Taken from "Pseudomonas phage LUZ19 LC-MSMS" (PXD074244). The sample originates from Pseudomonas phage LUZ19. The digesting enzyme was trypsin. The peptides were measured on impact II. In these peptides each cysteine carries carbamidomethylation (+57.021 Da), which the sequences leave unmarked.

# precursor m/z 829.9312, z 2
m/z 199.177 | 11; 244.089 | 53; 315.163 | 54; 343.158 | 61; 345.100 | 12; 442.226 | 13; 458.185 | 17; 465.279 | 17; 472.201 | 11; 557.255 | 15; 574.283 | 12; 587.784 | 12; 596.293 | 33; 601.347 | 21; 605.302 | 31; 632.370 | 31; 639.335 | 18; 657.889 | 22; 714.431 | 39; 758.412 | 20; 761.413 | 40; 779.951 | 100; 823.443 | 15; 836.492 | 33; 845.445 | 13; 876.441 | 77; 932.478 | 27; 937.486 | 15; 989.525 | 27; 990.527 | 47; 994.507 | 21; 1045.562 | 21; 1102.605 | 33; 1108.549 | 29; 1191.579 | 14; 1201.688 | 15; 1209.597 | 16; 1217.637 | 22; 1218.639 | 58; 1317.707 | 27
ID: AGDVVDLLDEGTVLSR (very high)
Formula: C70H119N19O27
Monoisotopic mass: 1657.8523 Da
Error: -2.7 ppm
Matched intensity: 37%
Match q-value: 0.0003
Source protein: Internal virion protein (gp37, A9J7C5)
Location: 285-300
Organism: Pseudomonas phage
Neutral mass: 1657.848 Da
Order not shown by the fragments: A1-D3, G11-R16
Matched peaks:
m/z 199.177 | 11 [?]; 244.089 | 53 [b3]; 315.163 | 54 [a4]; 343.158 | 61 [b4]; 345.100 | 12 [?]; 442.226 | 13 [b5]; 458.185 | 17 [?]; 465.279 | 17 [?]; 472.201 | 11 [?]; 557.255 | 15 [b6]; 574.283 | 12 [?]; 587.784 | 12 [?]; 596.293 | 33 [?]; 601.347 | 21 [?]; 605.302 | 31 [?]; 632.370 | 31 [y6]; 639.335 | 18 [?]; 657.889 | 22 [?]; 714.431 | 39 [?]; 758.412 | 20 [?]; 761.413 | 40 [y7]; 779.951 | 100 [?]; 823.443 | 15 [?]; 836.492 | 33 [?]; 845.445 | 13 [?]; 876.441 | 77 [y8]; 932.478 | 27 [?]; 937.486 | 15 [?]; 989.525 | 27 [y9]; 990.527 | 47 [?]; 994.507 | 21 [?]; 1045.562 | 21 [?]; 1102.605 | 33 [y10]; 1108.549 | 29 [?]; 1191.579 | 14 [?]; 1201.688 | 15 [?]; 1209.597 | 16 [?]; 1217.637 | 22 [y11]; 1218.639 | 58 [?]; 1317.707 | 27 [?]